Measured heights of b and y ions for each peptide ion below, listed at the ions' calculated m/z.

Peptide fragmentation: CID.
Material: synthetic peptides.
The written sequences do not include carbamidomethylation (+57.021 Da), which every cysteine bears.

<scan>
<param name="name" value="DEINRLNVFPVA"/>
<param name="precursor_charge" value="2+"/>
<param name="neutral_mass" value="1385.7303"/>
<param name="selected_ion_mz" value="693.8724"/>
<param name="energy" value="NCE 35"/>
<mass>245.077 286.176 433.245 477.754 532.313 551.288 571.838 599.814 628.305 636.359 646.356 649.349 741.389 759.440 855.432 915.541 954.500 1029.584 1101.569</mass>
<int>3 34 61 1 4 6 4 27 6 5 4 54 8 2 7 1 100 2 89</int>
<annotation>"b2" "y3" "y4" "b8++" "y5" "b9++" "y10++" "b10++" "b5" "y11++" "y6" "b11++" "b6" "y7" "b7" "y8" "b8" "y9" "b9"</annotation>
</scan>

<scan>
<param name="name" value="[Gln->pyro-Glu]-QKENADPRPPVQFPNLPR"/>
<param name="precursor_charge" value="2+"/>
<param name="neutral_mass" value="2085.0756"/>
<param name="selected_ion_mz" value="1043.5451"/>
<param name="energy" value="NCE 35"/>
<mass>582.830 669.284 709.407 1164.652 1417.806</mass>
<int>2 4 100 9 6</int>
<annotation>"y10++" "b6" "y12++" "y10" "y12"</annotation>
</scan>

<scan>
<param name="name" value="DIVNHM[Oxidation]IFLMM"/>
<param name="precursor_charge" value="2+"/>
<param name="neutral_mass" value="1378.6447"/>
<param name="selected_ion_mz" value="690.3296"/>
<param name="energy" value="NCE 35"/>
<mass>281.099 328.187 394.183 493.742 526.740 541.251 550.284 576.274 579.289 615.804 632.816 654.335 726.324 839.408 986.476 1099.560 1230.601</mass>
<int>20 6 6 6 11 14 37 6 3 100 3 31 6 23 20 60 6</int>
<annotation>"y2" "b3" "y3" "b8++" "y8++" "y4" "b9++" "y9++" "b5" "b10++" "y10++" "y5" "b6" "b7" "b8" "b9" "b10"</annotation>
</scan>

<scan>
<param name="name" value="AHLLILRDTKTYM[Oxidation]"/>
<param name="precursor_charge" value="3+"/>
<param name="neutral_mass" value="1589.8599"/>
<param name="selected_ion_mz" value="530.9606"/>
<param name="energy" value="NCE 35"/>
<mass>166.053 209.103 322.187 329.117 409.274 430.164 435.271 465.721 466.787 517.311 522.263 548.355 578.805 581.359 631.883 635.347 659.307 661.440 691.889 713.414 760.419 774.334</mass>
<int>4 27 13 3 2 4 4 5 5 2 17 1 7 2 4 39 3 2 100 5 3 2</int>
<annotation>"y1" "b2" "b3" "y2" "b7++" "y3" "b4" "y7++" "b8++" "b9++" "y8++" "b5" "y9++" "b10++" "b11++" "y10++" "y5" "b6" "y11++" "b12++" "y12++" "y6"</annotation>
</scan>

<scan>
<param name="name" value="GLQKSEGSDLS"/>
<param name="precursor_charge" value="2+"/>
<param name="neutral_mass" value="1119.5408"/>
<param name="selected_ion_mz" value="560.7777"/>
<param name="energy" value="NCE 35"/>
<mass>171.113 219.134 299.171 334.161 421.193 427.266 451.714 475.725 478.214 508.256 514.298 607.257 643.341 694.289 700.362 787.394 822.384 902.421 950.443 1015.505</mass>
<int>2 5 6 3 2 5 12 24 9 100 4 3 15 5 4 10 15 27 6 3</int>
<annotation>"b2" "y2" "b3" "y3" "y4" "b4" "b9++" "y9++" "y5" "b10++" "b5" "y6" "b6" "y7" "b7" "b8" "y8" "b9" "y9" "b10"</annotation>
</scan>

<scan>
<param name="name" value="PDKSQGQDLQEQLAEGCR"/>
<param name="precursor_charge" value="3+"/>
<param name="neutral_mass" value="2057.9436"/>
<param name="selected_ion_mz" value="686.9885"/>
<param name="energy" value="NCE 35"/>
<mass>213.087 335.150 341.182 353.171 371.180 392.171 417.200 428.214 481.722 485.235 521.214 545.751 549.265 556.273 592.251 602.293 613.294 659.806 677.815 705.335 723.836 734.357 741.353 752.346 769.876 816.376 833.393 834.397 856.380 859.892 862.908 923.939 942.923 962.436 969.464 981.453 1090.495 1097.522 1203.579 1226.565 1318.606</mass>
<int>1 3 9 4 3 31 2 14 2 4 44 3 9 11 100 18 14 7 21 48 2 23 12 9 9 10 26 23 18 3 2 7 2 27 13 3 8 7 4 5 2</int>
<annotation>"b2" "y2" "b3" "y6++" "b7++" "y3" "y7++" "b4" "y8++" "b9++" "y4" "y9++" "b10++" "b5" "y5" "y10++" "b6" "y11++" "b12++" "y6" "y12++" "b13++" "b7" "y13++" "b14++" "y14++" "y7" "b15++" "b8" "y15++" "b16++" "y16++" "b17++" "y8" "b9" "y17++" "y9" "b10" "y10" "b11" "y11"</annotation>
</scan>

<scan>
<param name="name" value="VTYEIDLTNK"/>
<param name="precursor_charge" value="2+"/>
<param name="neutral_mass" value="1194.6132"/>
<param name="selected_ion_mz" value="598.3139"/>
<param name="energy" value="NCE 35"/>
<mass>201.123 261.156 295.661 362.203 364.187 475.287 493.229 498.256 548.780 590.314 606.313 703.398 721.340 832.441 834.424 935.472 995.504 1049.515 1096.552</mass>
<int>25 7 1 12 2 13 20 46 3 44 5 42 7 40 2 13 100 3 10</int>
<annotation>"b2" "y2" "y5++" "y3" "b3" "y4" "b4" "y8++" "y9++" "y5" "b5" "y6" "b6" "y7" "b7" "b8" "y8" "b9" "y9"</annotation>
</scan>

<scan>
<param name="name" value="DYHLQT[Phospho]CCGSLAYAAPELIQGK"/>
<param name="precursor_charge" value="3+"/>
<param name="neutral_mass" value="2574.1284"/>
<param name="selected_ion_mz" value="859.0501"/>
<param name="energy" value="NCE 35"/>
<mass>279.684 329.153 332.193 344.205 392.732 416.156 428.250 445.277 463.769 499.676 529.241 545.301 558.361 579.691 580.819 608.202 637.361 651.718 657.299 680.877 687.404 708.260 709.388 743.778 784.456 789.403 825.310 838.313 869.419 896.347 926.531 944.873 959.926 998.344 1009.395 1023.955 1065.937 1080.497 1089.594 1122.479 1149.026 1158.374 1160.631 1186.508 1215.019 1215.396 1230.558 1273.715 1302.428 1415.512 1486.549 1791.687</mass>
<int>1 1 4 1 3 2 1 5 2 5 4 7 6 3 3 5 6 6 5 4 8 8 6 13 100 6 56 25 3 30 27 3 25 6 7 5 5 3 22 13 3 6 10 14 3 6 2 1 1 2 3 1</int>
<annotation>"y5++" "b5++" "y3" "y6++" "y7++" "b3" "y8++" "y4" "y9++" "b7++" "b4" "y10++" "y5" "b8++" "y11++" "b9++" "y12++" "b10++" "b5" "y13++" "y6" "b11++" "y14++" "b12++" "y7" "y15++" "b13++" "b6" "y16++" "b15++" "y9" "b16++" "y17++" "b7" "b17++" "y18++" "b18++" "y19++" "y10" "b19++" "y20++" "b8" "y11" "b20++" "b21++" "b9" "y21++" "y12" "b10" "b11" "b12" "b15"</annotation>
</scan>

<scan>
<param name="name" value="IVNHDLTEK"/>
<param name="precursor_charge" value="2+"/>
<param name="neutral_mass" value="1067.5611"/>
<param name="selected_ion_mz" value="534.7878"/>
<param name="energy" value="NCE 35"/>
<mass>213.160 276.155 327.203 371.690 377.203 428.712 464.262 478.246 490.287 579.289 605.314 692.373 742.373 793.420 856.416 922.463 955.484</mass>
<int>11 4 4 7 8 100 5 56 21 20 24 9 32 7 93 17 6</int>
<annotation>"b2" "y2" "b3" "y6++" "y3" "y7++" "b4" "y8++" "y4" "b5" "y5" "b6" "y6" "b7" "y7" "b8" "y8"</annotation>
</scan>